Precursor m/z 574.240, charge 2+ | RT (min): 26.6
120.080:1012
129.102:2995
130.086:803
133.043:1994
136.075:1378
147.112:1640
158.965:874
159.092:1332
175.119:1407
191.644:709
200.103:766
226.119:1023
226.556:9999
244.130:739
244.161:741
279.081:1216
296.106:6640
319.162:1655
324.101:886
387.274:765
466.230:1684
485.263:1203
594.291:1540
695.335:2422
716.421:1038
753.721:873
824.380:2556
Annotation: 120.080: immonium F, 129.102: y1-H2O, 130.086: y1-NH3, 133.043: a1, 136.075: immonium Y, 147.112: y1, 244.130: y2-H2O, 296.106: a2, 319.162: y3, 324.101: b2, 466.230: y4, 594.291: y6, 695.335: y7, 824.380: y8
Top candidate: C[Carbamidomethyl]YETGAFGDK, confident, 99%
Calculated mass: 1146.4652 Da
Explained intensity: 56%
Bonds covered: 6 of 9
Measured neutral mass: 1146.465 Da
Order not shown by the fragments: C1-Y2, G5-A6, G8-D9

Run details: The sample material stems from Fomitopsis pinicola. The peptides come from proteins digested with trypsin. The instrument used was Orbitrap Exploris 480.